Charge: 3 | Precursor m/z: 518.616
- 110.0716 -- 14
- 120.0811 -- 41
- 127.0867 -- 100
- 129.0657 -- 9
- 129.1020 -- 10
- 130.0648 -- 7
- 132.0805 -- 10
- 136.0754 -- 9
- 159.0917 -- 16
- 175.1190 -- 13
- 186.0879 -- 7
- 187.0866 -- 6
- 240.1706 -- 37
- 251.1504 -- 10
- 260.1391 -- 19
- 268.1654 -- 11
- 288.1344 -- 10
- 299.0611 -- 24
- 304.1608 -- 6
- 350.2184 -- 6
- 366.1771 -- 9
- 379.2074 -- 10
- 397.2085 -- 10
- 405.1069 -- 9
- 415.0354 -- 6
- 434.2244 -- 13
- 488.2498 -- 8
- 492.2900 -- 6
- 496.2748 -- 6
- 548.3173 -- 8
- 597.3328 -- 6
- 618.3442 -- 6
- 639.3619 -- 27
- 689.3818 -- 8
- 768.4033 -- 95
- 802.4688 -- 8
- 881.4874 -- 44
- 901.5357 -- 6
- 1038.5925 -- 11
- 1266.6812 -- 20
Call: TWLDHVIAAIATDK
Reliability: 0.99
PTMs: none
Molecular formula: C71H112N18O21
Monoisotopic mass: 1552.8249 Da
Share of listed intensity explained: 18%
Bonds covered: 7 of 13
From protein: DUF2428 domain-containing protein (NEMVEDRAFT_v1g247652, A7SVK5)
Location: 216-229
Species: Nematostella vectensis
Precursor neutral mass: 1552.826 Da
Order not shown by the fragments: T1-W2, L3-D4, A9-I10, A11-K14
Labelled peaks: 434.2244 y4, 618.3442 y6, 689.3818 y7, 802.4688 y8, 901.5357 y9, 1038.5925 y10, 288.1344 b2, 129.1020 y1-H2O, 260.1391 a2, 110.0716 H immonium, 159.0917 W immonium

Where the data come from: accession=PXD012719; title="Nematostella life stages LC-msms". In terms of species, the sample is from Nematostella vectensis. Proteins were proteolysed with trypsin. Note that the instrument was Q Exactive. Note that fragments of known charge are reported as if singly charged.